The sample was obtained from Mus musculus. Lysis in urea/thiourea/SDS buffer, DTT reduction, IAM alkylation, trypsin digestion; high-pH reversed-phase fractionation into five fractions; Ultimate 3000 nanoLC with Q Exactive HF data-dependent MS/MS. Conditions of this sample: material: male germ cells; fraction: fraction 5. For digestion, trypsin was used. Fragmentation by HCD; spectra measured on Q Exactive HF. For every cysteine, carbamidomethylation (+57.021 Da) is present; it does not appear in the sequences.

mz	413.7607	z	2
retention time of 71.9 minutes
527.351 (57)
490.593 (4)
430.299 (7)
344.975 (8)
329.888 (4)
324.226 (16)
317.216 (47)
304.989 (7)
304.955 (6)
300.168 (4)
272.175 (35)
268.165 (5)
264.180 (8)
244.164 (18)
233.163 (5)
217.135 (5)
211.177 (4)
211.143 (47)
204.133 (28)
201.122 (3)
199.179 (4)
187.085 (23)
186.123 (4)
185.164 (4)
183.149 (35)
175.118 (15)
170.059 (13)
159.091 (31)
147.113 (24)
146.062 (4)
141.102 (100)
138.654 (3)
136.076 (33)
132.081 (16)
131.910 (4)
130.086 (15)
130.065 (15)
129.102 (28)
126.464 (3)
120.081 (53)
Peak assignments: {"147.113": "y1", "204.133": "y2", "317.216": "y3", "430.299": "y4", "527.351": "y5", "264.180": "y5^2+", "300.168": "b2", "129.102": "y1-H2O", "130.086": "y1-NH3", "186.123": "y2-H2O", "272.175": "a2", "324.226": "PLL internal", "159.091": "imm(W)"}
Interpretation: LWPLLGK 98%
Modified residues: none
Calculated mass: 825.5113 Da
Error: -5.3 ppm
Intensity explained: 41%
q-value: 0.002
Species: Mus musculus
Order not shown by the fragments: L1-W2